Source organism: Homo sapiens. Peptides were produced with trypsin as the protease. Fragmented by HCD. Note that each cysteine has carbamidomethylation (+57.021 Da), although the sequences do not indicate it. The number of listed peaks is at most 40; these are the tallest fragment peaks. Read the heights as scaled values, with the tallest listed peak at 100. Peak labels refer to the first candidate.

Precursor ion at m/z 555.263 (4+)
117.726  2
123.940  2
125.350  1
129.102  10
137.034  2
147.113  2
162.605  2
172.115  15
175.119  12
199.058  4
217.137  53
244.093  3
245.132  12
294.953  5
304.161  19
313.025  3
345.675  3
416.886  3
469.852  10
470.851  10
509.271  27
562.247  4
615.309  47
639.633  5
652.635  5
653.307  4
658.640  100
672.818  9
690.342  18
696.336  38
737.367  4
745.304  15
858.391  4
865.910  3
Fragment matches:
658.640,y17(3+)
217.137,a2
615.309,y10(2+)
696.336,y18(3+)
509.271,y8(2+)
304.161,y2
690.342,y5
175.119,y1
245.132,b2
672.818,y11(2+)
639.633,y16(3+)
562.247,y4
865.910,y14(2+)
244.093,int(GGE)
345.675,y5(2+)
Call: MLGGEEEKDPDAQKKEEER - 0.99
Chemical formula: C90H148N26O37S | Backbone bonds with an ion: 11 of 18 | Organism: Homo sapiens | Neutral mass: 2217.023 Da | Order not shown by the fragments: G4-E5, E6-K8, P10-D11, A12-K14